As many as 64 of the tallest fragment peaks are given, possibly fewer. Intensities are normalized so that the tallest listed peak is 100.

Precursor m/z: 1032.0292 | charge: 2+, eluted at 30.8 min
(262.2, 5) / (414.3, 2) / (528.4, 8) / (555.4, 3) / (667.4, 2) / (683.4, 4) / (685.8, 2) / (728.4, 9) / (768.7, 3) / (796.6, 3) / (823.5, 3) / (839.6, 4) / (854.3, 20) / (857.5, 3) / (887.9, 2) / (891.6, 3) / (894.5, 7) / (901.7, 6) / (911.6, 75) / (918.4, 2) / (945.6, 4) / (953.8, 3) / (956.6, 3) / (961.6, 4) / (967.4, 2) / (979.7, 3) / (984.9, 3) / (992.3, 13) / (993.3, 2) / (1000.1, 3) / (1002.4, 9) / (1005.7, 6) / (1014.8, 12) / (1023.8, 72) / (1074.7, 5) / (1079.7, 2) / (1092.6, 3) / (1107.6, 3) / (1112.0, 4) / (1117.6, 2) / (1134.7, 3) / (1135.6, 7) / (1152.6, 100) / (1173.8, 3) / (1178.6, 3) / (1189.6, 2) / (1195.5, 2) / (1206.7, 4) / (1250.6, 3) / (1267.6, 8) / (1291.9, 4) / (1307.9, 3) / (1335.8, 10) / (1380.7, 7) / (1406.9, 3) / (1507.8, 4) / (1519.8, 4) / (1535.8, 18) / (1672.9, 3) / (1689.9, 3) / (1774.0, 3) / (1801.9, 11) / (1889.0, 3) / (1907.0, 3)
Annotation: y(2) = 262.2, b(4) = 414.3, y(4) = 528.4, b(6) = 683.4, y(6) = 728.4, b(7) = 796.6, y(15)(2+) = 854.3, y(7) = 857.5, b(8)-17 = 894.5, b(8) = 911.6, y(16)(2+) = 918.4, y(8) = 956.6, a(10) = 1079.7, b(10) = 1107.6, y(10)-18 = 1134.7, y(10)-17 = 1135.6, y(10) = 1152.6, b(11) = 1206.7, y(11)-17 = 1250.6, y(11) = 1267.6, a(12) = 1307.9, b(12) = 1335.8, y(12) = 1380.7, b(13) = 1406.9, a(14) = 1507.8, y(13)-17 = 1519.8, b(14) = 1535.8, b(15) = 1672.9, y(15)-17 = 1689.9, a(16) = 1774.0, b(16) = 1801.9, b(17) = 1889.0
Best match: NLEGIRIDPVVEAEHESR (prob. 99%)
Elemental formula: C87H143N27O31
Calculated monoisotopic mass: 2062.0443 Da
Precursor error: -0.2 ppm
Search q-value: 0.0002
Measured neutral mass: 2062.044 Da

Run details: The sample: run type: fraction series; organism: Candidatus Nanohaloarchaeum antarcticus with Halorubrum lacusprofundi (enrichment co-culture); material: cells (whole cell protein extract); extract: SDS-PAGE gel slice, in-gel trypsin digest; fraction: gel slice below 52 kDa. The peptides result from digestion with trypsin. Analysis was carried out on Orbitrap Fusion Lumos. The fragment scans are low resolution (about ±0.5 m/z).